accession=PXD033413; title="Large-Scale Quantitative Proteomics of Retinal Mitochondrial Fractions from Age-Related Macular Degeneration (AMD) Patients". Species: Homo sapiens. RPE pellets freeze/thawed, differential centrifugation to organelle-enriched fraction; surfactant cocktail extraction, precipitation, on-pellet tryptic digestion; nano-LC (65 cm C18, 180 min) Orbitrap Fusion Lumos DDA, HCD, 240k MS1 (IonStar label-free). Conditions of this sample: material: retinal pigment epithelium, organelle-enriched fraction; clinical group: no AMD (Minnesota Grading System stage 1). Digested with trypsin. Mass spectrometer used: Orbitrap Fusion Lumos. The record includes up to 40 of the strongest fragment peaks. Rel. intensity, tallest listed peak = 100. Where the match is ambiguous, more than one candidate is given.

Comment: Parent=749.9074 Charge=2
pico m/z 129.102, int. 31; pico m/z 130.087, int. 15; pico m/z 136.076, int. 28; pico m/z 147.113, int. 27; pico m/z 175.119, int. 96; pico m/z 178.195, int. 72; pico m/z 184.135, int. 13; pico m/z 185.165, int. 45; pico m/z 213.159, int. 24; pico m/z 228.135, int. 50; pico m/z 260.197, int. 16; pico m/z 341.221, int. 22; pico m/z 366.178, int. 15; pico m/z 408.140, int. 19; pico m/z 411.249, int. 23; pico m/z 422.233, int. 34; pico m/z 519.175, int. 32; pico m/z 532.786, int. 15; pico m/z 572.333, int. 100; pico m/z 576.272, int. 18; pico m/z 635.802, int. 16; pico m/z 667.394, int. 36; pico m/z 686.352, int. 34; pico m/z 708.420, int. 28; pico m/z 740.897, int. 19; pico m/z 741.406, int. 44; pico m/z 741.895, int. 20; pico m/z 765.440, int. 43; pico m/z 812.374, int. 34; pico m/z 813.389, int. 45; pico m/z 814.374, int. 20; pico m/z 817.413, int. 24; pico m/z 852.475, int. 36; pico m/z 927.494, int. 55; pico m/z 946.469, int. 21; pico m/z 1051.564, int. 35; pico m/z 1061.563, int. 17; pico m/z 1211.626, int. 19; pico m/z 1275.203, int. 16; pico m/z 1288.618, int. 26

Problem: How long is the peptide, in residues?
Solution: 12 residues long.

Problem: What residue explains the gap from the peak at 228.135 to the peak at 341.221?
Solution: Measured gap 113.086 versus residue mass 113.084: a match to leucine or isoleucine (L/I).

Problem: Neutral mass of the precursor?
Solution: It comes to 1497.800 Da, via (m/z − 1.00728) × 2.

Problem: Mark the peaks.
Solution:
572.333  y_4
175.119  y_1
927.494  b_8
228.135  b_2
741.406  precursor-17^2+
422.233  y_6^2+
341.221  b_3
740.897  precursor-18^2+
1211.626  b_10
532.786  b_9^2+

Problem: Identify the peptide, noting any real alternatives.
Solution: VQLVTDRDHFIR
Chance of being right: 0.99
Alternative assignments: nothing close